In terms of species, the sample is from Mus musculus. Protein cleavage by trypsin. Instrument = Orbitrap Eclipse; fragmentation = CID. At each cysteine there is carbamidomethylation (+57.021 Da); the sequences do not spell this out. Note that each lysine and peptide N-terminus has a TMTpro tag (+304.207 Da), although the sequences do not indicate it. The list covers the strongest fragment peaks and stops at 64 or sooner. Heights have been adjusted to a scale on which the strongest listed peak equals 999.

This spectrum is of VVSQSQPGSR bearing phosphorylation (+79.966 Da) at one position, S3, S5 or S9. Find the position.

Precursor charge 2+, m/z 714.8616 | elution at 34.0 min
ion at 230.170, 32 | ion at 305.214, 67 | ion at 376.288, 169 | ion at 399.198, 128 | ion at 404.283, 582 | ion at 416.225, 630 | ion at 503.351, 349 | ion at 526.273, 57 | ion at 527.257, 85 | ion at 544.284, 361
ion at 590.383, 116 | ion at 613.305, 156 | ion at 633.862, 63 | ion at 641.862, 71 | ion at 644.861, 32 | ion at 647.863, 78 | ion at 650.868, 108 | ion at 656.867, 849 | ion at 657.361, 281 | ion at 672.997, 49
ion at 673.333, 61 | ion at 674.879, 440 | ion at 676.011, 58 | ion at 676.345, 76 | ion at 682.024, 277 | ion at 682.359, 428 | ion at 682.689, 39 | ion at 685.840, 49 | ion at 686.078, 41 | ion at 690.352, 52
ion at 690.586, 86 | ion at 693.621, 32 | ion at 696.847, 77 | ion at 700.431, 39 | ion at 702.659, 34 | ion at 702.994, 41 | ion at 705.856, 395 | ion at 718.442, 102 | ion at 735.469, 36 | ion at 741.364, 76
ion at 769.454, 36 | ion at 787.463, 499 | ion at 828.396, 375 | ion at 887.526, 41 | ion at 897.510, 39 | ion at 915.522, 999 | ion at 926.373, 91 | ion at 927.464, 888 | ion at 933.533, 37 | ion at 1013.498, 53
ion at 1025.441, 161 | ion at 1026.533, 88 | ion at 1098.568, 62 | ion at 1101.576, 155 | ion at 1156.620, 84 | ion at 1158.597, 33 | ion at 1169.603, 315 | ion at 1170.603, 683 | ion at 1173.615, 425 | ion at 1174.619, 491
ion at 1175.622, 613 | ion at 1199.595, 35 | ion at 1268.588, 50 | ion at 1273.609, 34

The site is S5, that is, VVSQS[+79.9663]QPGSR. The fragment evidence, b3 at 590.383 and b4 at 718.442, agrees with S5 but not with S3. ion(s): y4 at 416.225, y5 at 544.284 and b6 at 1013.498 | fits: S5 | does not fit: S9.

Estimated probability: 0.99
Peak labels: 305.214 [intact tag]; 376.288 [a1]; 399.198 [y4-NH3]; 404.283 [b1]; 416.225 [y4]; 503.351 [b2]; 526.273 [y5-H2O]; 527.257 [y5-NH3]; 544.284 [y5]; 590.383 [b3]; 613.305 [y6-H3PO4]; 700.431 [b4-H2O]; 705.856 [precursor-H2O 2+]; 718.442 [b4]; 741.364 [y7-H3PO4]; 787.463 [b5-H3PO4]; 828.396 [y8-H3PO4]; 915.522 [b6-H3PO4]; 926.373 [y8]; 927.464 [y9-H3PO4]; 1013.498 [b6]; 1025.441 [y9]; 1156.620 [b9-H3PO4]